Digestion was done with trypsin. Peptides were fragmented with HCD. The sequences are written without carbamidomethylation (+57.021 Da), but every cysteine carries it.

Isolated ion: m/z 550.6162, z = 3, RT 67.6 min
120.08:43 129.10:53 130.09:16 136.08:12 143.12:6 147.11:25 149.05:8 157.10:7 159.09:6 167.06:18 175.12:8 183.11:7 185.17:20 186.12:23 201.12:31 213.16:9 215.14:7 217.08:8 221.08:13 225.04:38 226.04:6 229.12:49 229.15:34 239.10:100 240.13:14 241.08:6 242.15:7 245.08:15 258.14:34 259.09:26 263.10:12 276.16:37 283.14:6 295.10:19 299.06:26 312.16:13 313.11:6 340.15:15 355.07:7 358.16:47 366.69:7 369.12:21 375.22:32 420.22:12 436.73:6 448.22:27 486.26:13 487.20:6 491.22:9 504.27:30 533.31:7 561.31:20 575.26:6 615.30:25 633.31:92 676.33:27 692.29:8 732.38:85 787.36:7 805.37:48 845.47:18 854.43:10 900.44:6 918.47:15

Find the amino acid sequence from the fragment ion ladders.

A neutral mass of 1648.827 Da follows from the precursor at m/z 550.6162 with charge 3+.

y series read C-terminus first; origin at water plus a proton (19.018):
y1 147.11: +128.09 = K
y2 276.16: +129.05 = E
y3 375.22: +99.06 = V
y4 504.27: +129.05 = E
y5 633.31: +129.04 = E
y6 732.38: +99.07 = V
y7 845.47: +113.09 = L/I
From: last y ion; to: whole peptide (MH+); difference: 804.36 = an unassigned stretch

In the b series, reading runs from the N-terminus and begins at a proton (1.007):
b2 186.12: +185.11 = a gap (could be G + K, in either order)
b4 448.22: +262.10 = a gap (could be D + F, or M + M, in either order)
b5 561.31: +113.09 = L/I
b6 676.33: +115.02 = D
b7 805.37: +129.04 = E
b8 918.47: +113.10 = L/I

That gives [gap 185.11][gap 262.10]LDELVEEVEK; these steps do not settle the rest. Read L as L or I.

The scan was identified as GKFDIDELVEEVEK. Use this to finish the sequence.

185.11 = GK (calculated 185.116)
262.10 = FD (calculated 262.095)
The whole peptide comes to 1648.820 Da, against 1648.827 measured.

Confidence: 99%
Fragment ions:
| m/z | ion |
|---|---|
| 120.08 | F immonium |
| 129.10 | y1-H2O |
| 130.09 | y1-NH3 |
| 147.11 | y1 |
| 185.17 | internal LV-CO |
| 186.12 | b2 |
| 201.12 | internal DI-CO |
| 213.16 | internal LV |
| 217.08 | internal DE-CO |
| 229.12 | internal DI |
| 241.08 | internal EE-H2O |
| 245.08 | internal DE |
| 258.14 | y2-H2O |
| 259.09 | internal EE |
| 263.10 | internal FD |
| 276.16 | y2 |
| 340.15 | internal IDE-H2O |
| 358.16 | internal IDE |
| 366.69 | y6++ |
| 375.22 | y3 |
| 420.22 | a4 |
| 448.22 | b4 |
| 486.26 | y4-H2O |
| 487.20 | internal EEVE |
| 491.22 | internal FDID |
| 504.27 | y4 |
| 533.31 | a5 |
| 561.31 | b5 |
| 615.30 | y5-H2O |
| 633.31 | y5 |
| 676.33 | b6 |
| 732.38 | y6 |
| 787.36 | b7-H2O |
| 805.37 | b7 |
| 845.47 | y7 |
| 900.44 | b8-H2O |
| 918.47 | b8 |